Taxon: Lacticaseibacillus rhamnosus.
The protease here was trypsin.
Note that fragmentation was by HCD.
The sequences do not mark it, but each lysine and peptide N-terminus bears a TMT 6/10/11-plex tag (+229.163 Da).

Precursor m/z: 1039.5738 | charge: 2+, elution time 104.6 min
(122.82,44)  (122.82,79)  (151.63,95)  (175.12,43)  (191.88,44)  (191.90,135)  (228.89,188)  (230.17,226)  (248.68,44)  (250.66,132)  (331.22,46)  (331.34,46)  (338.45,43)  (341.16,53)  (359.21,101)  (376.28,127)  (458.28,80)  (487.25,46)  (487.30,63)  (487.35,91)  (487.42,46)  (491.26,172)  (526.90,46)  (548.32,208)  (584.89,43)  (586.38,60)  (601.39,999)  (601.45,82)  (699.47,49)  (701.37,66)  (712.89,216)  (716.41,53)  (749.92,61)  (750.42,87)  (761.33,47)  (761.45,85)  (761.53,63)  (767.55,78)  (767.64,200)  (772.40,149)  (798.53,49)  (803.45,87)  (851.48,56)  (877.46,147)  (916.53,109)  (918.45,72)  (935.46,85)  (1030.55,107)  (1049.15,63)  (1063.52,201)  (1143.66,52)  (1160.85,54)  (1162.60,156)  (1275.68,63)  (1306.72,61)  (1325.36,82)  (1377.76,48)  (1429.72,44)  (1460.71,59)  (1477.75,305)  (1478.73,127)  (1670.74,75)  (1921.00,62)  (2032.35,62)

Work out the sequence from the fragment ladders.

For precursor m/z 1039.5738 and charge 2+: neutral mass 2077.133 Da.

For the y series, read from the C-terminus and start from water plus a proton (19.018):
y1 376.28: +357.26 = K(+229.16)
y3 601.39: +225.11 = maybe P + Q; order not shown
y4 716.41: +115.02 = D
y5 803.45: +87.04 = S
y6 916.53: +113.08 = L/I
y8 1143.66: +227.13 = maybe A + R, or L/I + N, or Q + V; order not shown
y9 1306.72: +163.06 = Y
y10 1377.76: +71.04 = A
Difference between MH+ and the last y ion: 700.38 = residues not identified by this step

b series (read from the N-terminus; start 1.007, a proton):
b1 359.21: +358.20 = E with the terminal +229.16
b2 458.28: +99.07 = V
b4 701.37: +243.09 = maybe D + Q, or E + N, or G + W; order not shown
b5 772.40: +71.03 = A
b6 935.46: +163.06 = Y
b7 1063.52: +128.06 = Q
b8 1162.60: +99.08 = V
b9 1275.68: +113.08 = L/I
b11 1477.75: +202.07 = maybe A + M, or C + V, or D + S; order not shown
How far from the last b ion to MH+ minus water? 582.38 = residues not identified by this step

Partial sequence: EV(243.09 Da)AYQVLSD(225.11 Da)K. Mass does not tell L from I, so L stands for either.

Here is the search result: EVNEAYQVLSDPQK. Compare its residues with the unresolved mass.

243.09: NE, 243.086 by calculation
225.11: PQ, 225.111 by calculation
The whole peptide comes to 2077.110 Da, against 2077.133 measured.

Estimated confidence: very likely
Interpreted peaks: 230.17 whole tag | 331.22 a1+ | 359.21 b1+ | 376.28 y1+ | 458.28 b2+ | 601.39 y3+ | 701.37 b4+ | 716.41 y4+ | 772.40 b5+ | 803.45 y5+ | 916.53 y6+ | 918.45 b6-NH3+ | 935.46 b6+ | 1030.55 p-H2O++ | 1063.52 b7+ | 1143.66 y8+ | 1162.60 b8+ | 1275.68 b9+ | 1306.72 y9+ | 1377.76 y10+ | 1460.71 b11-NH3+ | 1477.75 b11+